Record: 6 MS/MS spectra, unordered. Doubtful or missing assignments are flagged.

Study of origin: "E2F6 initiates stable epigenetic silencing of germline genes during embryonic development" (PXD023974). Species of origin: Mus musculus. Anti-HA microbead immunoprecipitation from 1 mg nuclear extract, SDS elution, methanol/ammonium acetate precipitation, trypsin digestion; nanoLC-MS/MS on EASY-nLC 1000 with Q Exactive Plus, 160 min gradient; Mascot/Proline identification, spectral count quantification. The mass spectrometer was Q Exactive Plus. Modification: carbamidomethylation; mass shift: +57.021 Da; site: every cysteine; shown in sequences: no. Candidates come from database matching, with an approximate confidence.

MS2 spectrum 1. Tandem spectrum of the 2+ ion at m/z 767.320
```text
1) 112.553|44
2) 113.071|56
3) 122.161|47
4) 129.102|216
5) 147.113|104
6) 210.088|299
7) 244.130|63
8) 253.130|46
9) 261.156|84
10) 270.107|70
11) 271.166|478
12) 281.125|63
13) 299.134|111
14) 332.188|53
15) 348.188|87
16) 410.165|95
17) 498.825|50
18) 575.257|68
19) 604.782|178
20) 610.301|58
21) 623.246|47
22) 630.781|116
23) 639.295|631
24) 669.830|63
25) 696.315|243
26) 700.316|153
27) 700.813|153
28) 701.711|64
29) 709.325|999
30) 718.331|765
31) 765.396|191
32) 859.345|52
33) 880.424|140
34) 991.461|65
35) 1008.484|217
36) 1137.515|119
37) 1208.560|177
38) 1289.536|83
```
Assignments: y1 +K (147.113) | y2 +N (261.156) | y3 +S (348.188) | y6 +NRF (765.396) | y7 +D (880.424) | y8 +Q (1008.484) | y9 +E (1137.515) | y10 +A (1208.560) | y10²⁺ (604.782) | y1-H2O (129.102) | y2-NH3 (244.130) | y8-NH3 (991.461) | y11-H3PO4²⁺ (639.295) | b4-H3PO4 (299.134) | b12-H3PO4 (1289.536) | precursor-H3PO4²⁺ (718.331)
First choice: GTS(+79.97)AEQDNRFSNK
Match probability: 0.95

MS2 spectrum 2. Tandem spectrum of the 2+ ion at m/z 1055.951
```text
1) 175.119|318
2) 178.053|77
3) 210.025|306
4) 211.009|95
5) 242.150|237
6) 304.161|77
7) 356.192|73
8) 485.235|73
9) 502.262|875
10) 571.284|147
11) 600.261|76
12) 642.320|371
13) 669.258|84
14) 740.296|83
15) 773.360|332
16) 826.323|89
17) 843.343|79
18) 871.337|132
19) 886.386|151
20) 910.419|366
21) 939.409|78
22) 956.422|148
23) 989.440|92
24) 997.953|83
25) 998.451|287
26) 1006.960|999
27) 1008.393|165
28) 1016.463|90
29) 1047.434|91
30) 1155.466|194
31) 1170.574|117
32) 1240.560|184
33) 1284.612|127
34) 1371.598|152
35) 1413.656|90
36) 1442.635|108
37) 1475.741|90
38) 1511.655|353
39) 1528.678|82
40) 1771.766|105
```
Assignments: y1 +R (175.119) | y2 +E (304.161) | y4 +PT (502.262) | y5 +S(+79.97) (669.258) | y6 +A (740.296) | y7 +M (871.337) | y8 +H (1008.393) | y9 +F (1155.466) | b2 +LQ (242.150) | b3 +N (356.192) | b4 +E (485.235) | b5 +D (600.261) | b7 +EN (843.343) | b8 +I (956.422) | b10 +FH (1240.560) | b11 +M (1371.598) | b12 +A (1442.635) | y5-H3PO4 (571.284) | y6-H3PO4 (642.320) | y7-H3PO4 (773.360) | y8-H3PO4 (910.419) | y10-H3PO4 (1170.574) | y11-H3PO4 (1284.612) | y12-H3PO4 (1413.656) | y13-H3PO4 (1528.678) | y15-H3PO4 (1771.766) | y15-H3PO4²⁺ (886.386) | b7-NH3 (826.323) | b8-NH3 (939.409) | precursor-H3PO4²⁺ (1006.960) | precursor-NH3²⁺ (1047.434)
First choice: LQNEDENIFHMAS(+79.97)PTER
Match probability: 0.99

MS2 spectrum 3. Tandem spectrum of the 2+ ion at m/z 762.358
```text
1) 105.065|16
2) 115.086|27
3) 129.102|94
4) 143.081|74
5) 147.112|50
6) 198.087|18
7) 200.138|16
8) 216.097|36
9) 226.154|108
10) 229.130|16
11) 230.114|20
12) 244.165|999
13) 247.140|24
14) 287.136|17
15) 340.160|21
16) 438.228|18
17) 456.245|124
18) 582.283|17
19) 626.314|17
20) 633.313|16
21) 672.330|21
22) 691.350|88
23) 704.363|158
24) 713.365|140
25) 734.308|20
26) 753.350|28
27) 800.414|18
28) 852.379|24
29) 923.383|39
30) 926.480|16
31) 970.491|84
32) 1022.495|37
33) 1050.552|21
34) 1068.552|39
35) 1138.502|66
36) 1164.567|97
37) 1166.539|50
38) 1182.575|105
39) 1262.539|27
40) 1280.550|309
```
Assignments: y1 +K (147.112) | y2 +P (244.165) | y4 +PD (456.245) | y7 +KTS(+79.97) (852.379) | y9 +GL (1022.495) | y11 +GS (1166.539) | b2 +AA (143.081) | b3 +S (230.114) | b8 (672.330) | b9 +K (800.414) | b13 (1280.550) | y1-H2O (129.102) | y2-H2O (226.154) | y4-H2O (438.228) | y6-H3PO4 (626.314) | y11-H3PO4 (1068.552) | b4-H2O (340.160) | b11-H3PO4 (970.491) | b13-H3PO4 (1182.575) | b13-H2O (1262.539) | a2 (115.086) | precursor-H3PO4²⁺ (713.365) | precursor-H2O²⁺ (753.350) | int(SQ-H2O) (198.087) | int(SQ) (216.097) | int(ASQ) (287.136)
First choice: AASQGSGLKTS(+79.97)PDPK
Match probability: 0.95

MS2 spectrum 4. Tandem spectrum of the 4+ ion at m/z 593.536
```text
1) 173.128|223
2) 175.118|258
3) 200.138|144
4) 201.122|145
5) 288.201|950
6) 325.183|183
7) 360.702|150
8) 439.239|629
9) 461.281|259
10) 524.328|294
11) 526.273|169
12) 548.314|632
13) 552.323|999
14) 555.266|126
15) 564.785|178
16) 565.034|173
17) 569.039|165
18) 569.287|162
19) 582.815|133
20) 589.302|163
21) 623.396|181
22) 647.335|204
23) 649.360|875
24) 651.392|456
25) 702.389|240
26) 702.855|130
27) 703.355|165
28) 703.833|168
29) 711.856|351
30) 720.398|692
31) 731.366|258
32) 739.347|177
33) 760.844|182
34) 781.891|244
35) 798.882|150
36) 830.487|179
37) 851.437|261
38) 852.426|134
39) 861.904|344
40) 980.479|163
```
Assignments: y1 +R (175.118) | y4 +SAK (461.281) | y5 +S (548.314) | y6 +T (649.360) | y6²⁺ (325.183) | y7 +A (720.398) | y7²⁺ (360.702) | y8 +M (851.437) | y9 +E (980.479) | y10²⁺ +E (555.266) | b2 +KA (200.138) | b13²⁺ (760.844) | y7-H2O (702.389) | y13-H3PO4²⁺ (703.833) | y14-H3PO4²⁺ (739.347) | b10-H3PO4²⁺ (526.273) | b11-H3PO4²⁺ (582.815) | b12-H3PO4²⁺ (647.335) | b13-H3PO4²⁺ (711.856) | precursor-H3PO4⁴⁺ (569.039) | precursor-H3PO4⁴⁺ 13C (569.287) | y8 13C (852.426)
First choice: KAPKEELAS(+79.97)DLEEMATSSAKR
Match probability: 0.99

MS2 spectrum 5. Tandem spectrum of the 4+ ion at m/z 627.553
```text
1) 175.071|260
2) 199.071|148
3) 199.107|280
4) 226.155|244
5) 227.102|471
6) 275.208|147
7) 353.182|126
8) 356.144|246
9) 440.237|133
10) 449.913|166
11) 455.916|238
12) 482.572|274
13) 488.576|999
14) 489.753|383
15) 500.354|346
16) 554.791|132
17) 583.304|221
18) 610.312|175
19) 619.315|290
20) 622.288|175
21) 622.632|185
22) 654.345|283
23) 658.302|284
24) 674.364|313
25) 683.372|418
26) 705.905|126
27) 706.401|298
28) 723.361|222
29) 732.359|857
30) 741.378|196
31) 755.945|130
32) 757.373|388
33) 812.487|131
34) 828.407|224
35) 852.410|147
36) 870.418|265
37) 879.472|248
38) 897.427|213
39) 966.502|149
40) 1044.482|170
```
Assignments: y2 +KK (275.208) | y4 +PK (500.354) | y7 +PTT(+79.97) (879.472) | y7²⁺ (440.237) | y8 +S (966.502) | y10²⁺ +AA (554.791) | y11²⁺ +E (619.315) | y13²⁺ +PE (732.359) | y13³⁺ (488.576) | b2 +SS (175.071) | b6 (658.302) | b7 +V (757.373) | b8 +A (828.407) | b10 +SE (1044.482) | y11-H2O²⁺ (610.312) | y13-H3PO4²⁺ (683.372) | y13-H2O²⁺ (723.361) | b9-H2O (897.427) | int(PT) (199.107) | int(PK) (226.155) | int(EP) (227.102) | int(EPE) (356.144) | int(PKEEV) (583.304) | int(PKEEVA) (654.345)
First choice: SSPKEEVASEPEEAASPTT(+79.97)PKKK
Match probability: 0.80
Lower-ranked matches: SSPKEEVASEPEEAASPT(+79.97)TPKKK, probability 0.15
Same sequence; the site is what is uncertain.

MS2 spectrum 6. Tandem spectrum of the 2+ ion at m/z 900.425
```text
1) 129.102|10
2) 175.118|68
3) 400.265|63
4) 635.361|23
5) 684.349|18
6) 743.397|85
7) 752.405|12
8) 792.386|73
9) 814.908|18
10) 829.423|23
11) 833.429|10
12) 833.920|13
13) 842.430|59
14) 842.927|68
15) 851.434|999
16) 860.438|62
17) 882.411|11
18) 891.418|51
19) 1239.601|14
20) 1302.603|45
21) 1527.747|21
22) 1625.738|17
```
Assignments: nothing assigned
First choice: no confident match